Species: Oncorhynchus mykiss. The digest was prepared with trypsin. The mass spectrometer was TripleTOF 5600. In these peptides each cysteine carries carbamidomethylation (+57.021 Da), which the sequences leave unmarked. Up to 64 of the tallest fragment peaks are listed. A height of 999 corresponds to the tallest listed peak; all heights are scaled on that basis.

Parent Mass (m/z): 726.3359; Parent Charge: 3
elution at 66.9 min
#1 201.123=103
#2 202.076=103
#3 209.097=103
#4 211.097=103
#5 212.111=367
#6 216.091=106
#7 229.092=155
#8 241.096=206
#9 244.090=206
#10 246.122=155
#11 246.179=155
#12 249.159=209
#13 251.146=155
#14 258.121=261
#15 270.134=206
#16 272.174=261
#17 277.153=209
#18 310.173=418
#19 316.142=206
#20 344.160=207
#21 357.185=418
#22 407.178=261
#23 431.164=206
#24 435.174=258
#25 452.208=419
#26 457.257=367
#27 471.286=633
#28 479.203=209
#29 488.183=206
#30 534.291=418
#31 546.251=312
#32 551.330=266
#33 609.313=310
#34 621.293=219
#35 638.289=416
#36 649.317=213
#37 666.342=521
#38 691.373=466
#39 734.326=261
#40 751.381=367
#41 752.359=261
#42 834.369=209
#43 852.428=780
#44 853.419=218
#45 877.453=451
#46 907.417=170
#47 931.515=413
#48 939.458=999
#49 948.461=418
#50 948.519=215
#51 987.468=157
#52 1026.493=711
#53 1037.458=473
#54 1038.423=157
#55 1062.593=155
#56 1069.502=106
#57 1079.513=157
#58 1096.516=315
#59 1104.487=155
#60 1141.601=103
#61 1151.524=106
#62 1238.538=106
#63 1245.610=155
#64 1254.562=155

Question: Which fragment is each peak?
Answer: 939.458 y_7, 852.428 y_6, 1026.493 y_8, 666.342 y_5, 1037.458 b_9, 452.208 b_4, 310.173 y_2, 534.291 y_4-NH3, 638.289 b_5, 751.381 b_6, 551.330 y_4, 258.121 b_2, 649.317 y_5-NH3, 1254.562 y_10, 1238.538 b_11, 1151.524 b_10

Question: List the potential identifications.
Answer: {"WAGHWLGDNNSSWDQLYK": "99%"}

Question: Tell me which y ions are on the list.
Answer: y2, y4, y5, y6, y7, y8 and y10.

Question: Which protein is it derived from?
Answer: Maltase (A0A8K9XXQ2), residues 1574 to 1591; number of other genes with the same peptide: 9.

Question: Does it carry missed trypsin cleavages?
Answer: None.